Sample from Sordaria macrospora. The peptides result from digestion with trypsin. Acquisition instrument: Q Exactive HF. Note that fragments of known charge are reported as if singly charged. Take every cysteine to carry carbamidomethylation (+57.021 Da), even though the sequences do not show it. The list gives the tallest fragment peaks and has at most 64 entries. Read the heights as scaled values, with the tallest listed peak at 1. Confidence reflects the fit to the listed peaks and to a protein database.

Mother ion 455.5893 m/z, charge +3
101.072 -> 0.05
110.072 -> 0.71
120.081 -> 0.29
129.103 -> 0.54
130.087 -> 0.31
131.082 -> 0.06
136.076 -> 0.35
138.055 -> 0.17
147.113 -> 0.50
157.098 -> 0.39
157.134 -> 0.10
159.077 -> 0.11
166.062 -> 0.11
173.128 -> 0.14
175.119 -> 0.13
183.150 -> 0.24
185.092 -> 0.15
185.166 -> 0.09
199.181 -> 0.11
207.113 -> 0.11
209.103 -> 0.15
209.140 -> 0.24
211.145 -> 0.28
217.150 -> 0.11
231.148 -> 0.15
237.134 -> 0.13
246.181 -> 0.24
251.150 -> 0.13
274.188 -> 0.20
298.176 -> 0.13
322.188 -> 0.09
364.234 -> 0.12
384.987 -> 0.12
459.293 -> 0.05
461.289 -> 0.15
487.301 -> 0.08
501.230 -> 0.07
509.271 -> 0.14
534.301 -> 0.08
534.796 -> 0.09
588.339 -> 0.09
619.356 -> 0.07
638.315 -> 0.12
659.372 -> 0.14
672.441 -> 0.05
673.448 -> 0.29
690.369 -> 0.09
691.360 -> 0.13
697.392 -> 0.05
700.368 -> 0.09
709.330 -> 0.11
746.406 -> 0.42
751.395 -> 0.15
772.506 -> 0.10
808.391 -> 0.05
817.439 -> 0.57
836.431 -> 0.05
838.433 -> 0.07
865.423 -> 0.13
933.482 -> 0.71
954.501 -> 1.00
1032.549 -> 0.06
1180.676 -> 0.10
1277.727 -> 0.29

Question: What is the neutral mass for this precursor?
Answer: The neutral mass is 1363.746 Da, from (m/z − 1.00728) × 3.

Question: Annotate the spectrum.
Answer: 147.113: y(1); 246.181: y(2); 173.128: y(3)++; 459.293: y(4); 588.339: y(5); 659.372: y(6); 746.406: y(7); 817.439: y(8); 954.501: y(9); 534.301: y(10)++; 1180.676: y(11); 1277.727: y(12); 185.092: b(2); 298.176: b(3); 619.356: b(6); 129.103: y(1)-H2O; 130.087: y(1)-NH3; 157.098: a(2); 131.082: AS-CO internal; 159.077: AS internal; 183.150: PL-CO internal; 209.103: HA internal; 211.145: PL internal; 251.150: IH internal; 322.188: IHA internal; 364.234: LIH internal; 461.289: PLIH internal; 110.072: Imm-H

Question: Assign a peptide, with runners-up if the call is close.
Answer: SPLIHASAENVVK, high, 99%

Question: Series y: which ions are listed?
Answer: y1, y2, y3, y4, y5, y6, y7, y8, y9, y10, y11 and y12.

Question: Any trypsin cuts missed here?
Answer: None present.

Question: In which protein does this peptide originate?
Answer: Uncharacterized protein (SMACR_12071, A0A8S8ZY69), residues 768 to 780.

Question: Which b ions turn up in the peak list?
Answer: b2, b3 and b6.